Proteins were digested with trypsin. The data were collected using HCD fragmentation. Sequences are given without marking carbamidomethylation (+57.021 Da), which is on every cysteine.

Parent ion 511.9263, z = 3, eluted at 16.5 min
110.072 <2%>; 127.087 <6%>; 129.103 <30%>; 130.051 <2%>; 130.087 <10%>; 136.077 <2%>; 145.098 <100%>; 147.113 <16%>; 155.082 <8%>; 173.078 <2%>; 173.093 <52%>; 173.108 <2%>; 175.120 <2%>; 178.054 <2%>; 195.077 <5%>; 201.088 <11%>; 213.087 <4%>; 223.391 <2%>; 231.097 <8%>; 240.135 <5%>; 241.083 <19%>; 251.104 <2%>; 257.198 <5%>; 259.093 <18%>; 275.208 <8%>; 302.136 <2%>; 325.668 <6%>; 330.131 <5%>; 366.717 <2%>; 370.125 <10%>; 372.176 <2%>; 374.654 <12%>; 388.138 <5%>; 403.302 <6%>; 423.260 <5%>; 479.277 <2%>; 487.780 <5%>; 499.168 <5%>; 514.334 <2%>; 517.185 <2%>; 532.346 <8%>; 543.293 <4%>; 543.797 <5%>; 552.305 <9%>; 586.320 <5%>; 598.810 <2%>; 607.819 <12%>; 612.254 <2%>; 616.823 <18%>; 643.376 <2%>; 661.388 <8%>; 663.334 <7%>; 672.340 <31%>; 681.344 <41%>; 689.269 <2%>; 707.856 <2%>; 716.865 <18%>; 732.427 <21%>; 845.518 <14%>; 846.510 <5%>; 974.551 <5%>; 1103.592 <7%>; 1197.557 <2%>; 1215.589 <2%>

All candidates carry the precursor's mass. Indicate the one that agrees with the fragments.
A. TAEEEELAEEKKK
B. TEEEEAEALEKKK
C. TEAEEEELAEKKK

A
Matching b and y ions: 19 for A, 9 for B and 15 for C.

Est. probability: 0.99
Explained peaks:
m/z 147.11: y1
m/z 275.21: y2
m/z 403.30: y3
m/z 532.35: y4
m/z 661.39: y5
m/z 732.43: y6
m/z 366.72: y6 2+
m/z 845.52: y7
m/z 423.26: y7 2+
m/z 974.55: y8
m/z 487.78: y8 2+
m/z 1103.59: y9
m/z 552.31: y9 2+
m/z 616.82: y10 2+
m/z 681.34: y11 2+
m/z 716.87: y12 2+
m/z 173.09: b2
m/z 302.14: b3
m/z 689.27: b6
m/z 129.10: y1-H2O
m/z 130.09: y1-NH3
m/z 257.20: y2-H2O
m/z 514.33: y4-H2O
m/z 643.38: y5-H2O
m/z 543.29: y9-H2O 2+
m/z 607.82: y10-H2O 2+
m/z 672.34: y11-H2O 2+
m/z 707.86: y12-H2O 2+
m/z 155.08: b2-H2O
m/z 145.10: a2
m/z 201.09: internal-AE
m/z 231.10: internal-EE-CO
m/z 241.08: internal-EE-H2O
m/z 259.09: internal-EE
m/z 330.13: internal-AEE
m/z 370.13: internal-EEE-H2O
m/z 372.18: internal-EEL
m/z 388.14: internal-EEE
m/z 543.80: y9-H2O 2+ iso1